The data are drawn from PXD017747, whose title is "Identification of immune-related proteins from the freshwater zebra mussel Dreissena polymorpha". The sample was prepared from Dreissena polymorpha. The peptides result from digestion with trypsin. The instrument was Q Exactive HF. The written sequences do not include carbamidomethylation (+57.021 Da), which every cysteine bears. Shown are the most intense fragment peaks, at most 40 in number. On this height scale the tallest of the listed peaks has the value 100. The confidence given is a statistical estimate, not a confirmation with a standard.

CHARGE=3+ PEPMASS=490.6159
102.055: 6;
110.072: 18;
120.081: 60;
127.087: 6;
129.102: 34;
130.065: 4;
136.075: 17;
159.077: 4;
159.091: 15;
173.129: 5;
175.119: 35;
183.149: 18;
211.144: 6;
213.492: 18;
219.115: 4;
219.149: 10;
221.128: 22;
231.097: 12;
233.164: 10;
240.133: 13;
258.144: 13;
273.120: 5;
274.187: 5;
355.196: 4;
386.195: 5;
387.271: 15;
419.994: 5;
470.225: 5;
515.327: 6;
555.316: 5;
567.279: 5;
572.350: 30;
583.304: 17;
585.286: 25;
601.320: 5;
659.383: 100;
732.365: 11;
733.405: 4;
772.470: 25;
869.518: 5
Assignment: EKTEIPLSGQLVR
Probability correct: 99%
Mass error: +0.6 ppm
Share of listed intensity explained: 53%
Backbone bonds with an ion: 9 of 12
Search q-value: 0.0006
Taxon: Dreissena polymorpha
Neutral mass: 1468.826 Da
Termini: one end was not made by the enzyme
Annotated peaks: [(102.055, "a1"), (175.119, "y1"), (183.149, "int(IP-CO)"), (211.144, "int(IP)"), (231.097, "int(TE)"), (240.133, "b2-H2O"), (258.144, "b2"), (273.120, "int(SGQ)"), (274.187, "y2"), (355.196, "int(PLSG)"), (387.271, "y3"), (470.225, "b4-H2O"), (515.327, "y4"), (572.350, "y5"), (583.304, "b5-H2O"), (601.320, "b5"), (659.383, "y6"), (772.470, "y7"), (869.518, "y8")]